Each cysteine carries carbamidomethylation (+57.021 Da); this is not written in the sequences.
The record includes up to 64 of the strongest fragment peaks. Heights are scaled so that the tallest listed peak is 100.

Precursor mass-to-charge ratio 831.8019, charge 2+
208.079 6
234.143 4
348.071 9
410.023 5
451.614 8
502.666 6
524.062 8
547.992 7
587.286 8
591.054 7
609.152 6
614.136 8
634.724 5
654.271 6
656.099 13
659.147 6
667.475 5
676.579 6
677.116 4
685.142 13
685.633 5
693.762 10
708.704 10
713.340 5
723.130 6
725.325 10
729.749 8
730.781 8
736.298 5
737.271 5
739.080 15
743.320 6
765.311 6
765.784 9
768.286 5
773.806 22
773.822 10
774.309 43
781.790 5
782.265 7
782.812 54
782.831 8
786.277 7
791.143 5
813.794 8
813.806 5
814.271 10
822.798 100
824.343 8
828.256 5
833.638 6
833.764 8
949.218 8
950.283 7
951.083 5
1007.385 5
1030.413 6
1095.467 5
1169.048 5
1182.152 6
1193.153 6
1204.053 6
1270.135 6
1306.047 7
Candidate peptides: {"EKNS[+79.9663]ES[+79.9663]DQSTYSK": "35%", "none of these": "65%"}
Measured neutral mass: 1661.589 Da
Assignments: 822.798 [prec-H2O²⁺]; 782.812 [prec-H3PO4²⁺]; 713.340 [y6]; 234.143 [y2]

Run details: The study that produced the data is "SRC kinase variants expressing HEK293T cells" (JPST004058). Sample origin: Homo sapiens. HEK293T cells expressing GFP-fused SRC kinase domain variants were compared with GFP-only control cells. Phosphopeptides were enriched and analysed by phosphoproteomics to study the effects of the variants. Protein cleavage by trypsin.